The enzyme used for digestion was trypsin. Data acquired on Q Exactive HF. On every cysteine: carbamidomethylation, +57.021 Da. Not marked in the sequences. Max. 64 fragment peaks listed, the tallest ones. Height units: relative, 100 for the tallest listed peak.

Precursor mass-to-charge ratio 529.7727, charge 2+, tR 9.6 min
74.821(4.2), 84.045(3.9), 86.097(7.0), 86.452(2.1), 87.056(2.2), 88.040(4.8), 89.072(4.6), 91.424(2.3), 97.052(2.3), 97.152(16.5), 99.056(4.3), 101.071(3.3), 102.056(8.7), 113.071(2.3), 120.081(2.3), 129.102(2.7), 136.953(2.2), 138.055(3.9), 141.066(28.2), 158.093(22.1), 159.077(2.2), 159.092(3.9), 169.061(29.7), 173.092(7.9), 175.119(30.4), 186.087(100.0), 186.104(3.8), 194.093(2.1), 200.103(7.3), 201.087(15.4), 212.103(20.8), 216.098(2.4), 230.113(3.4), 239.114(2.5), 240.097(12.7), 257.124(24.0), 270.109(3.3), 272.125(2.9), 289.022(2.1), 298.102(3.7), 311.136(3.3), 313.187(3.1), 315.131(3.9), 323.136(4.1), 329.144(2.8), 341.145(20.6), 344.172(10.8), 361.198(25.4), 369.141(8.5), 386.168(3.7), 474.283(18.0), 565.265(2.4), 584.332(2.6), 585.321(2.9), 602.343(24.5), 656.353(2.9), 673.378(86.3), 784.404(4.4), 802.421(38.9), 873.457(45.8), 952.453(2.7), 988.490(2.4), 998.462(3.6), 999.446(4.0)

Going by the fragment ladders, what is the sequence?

Precursor record: m/z 529.7727 | charge 2+ | neutral mass 1057.531 Da.

Reading from the C-terminal end, the y series starts at water plus a proton (19.018):
y1 175.119: +156.101 = R
y2 361.198: +186.079 = W
y3 474.283: +113.085 = L/I
y4 602.343: +128.060 = Q
y5 673.378: +71.035 = A
y6 802.421: +129.043 = E
y7 873.457: +71.036 = A
Remaining mass between the last y ion and MH+: 185.08 = a gap, perhaps A + N, or G + Q

b-ion ladder, read starting at the N-terminus, from a single proton (1.007):
b2 186.087: +185.080 = a gap, perhaps A + N, or G + Q
b3 257.124: +71.037 = A
b4 386.168: +129.044 = E

From these steps alone: <gap 185.080>AEAQLWR. Mass does not tell L from I, so L stands for either.

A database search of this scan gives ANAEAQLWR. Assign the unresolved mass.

185.080: AN, 185.080 by calculation
The peptide's calculated mass is 1057.530 Da.

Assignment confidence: almost certain, 99%
Fragment assignments:
| m/z | ion |
|---|---|
| 175.119 | y1 |
| 361.198 | y2 |
| 474.283 | y3 |
| 602.343 | y4 |
| 673.378 | y5 |
| 802.421 | y6 |
| 873.457 | y7 |
| 186.087 | b2 |
| 257.124 | b3 |
| 386.168 | b4 |
| 344.172 | y2-NH3 |
| 584.332 | y4-H2O |
| 656.353 | y5-NH3 |
| 784.404 | y6-H2O |
| 169.061 | b2-NH3 |
| 239.114 | b3-H2O |
| 240.097 | b3-NH3 |
| 369.141 | b4-NH3 |
| 158.093 | a2 |
| 173.092 | AE-CO internal |
| 200.103 | AQ internal |
| 201.087 | AE internal |
| 272.125 | AEA internal |
| 311.136 | EAQ-H2O internal |
| 313.187 | AQL internal |
| 315.131 | NAE internal |
| 329.144 | EAQ internal |
| 84.045 | immonium E-H2O |
| 86.097 | immonium L/I |
| 87.056 | immonium N |
| 101.071 | immonium Q |
| 102.056 | immonium E |
| 159.092 | immonium W |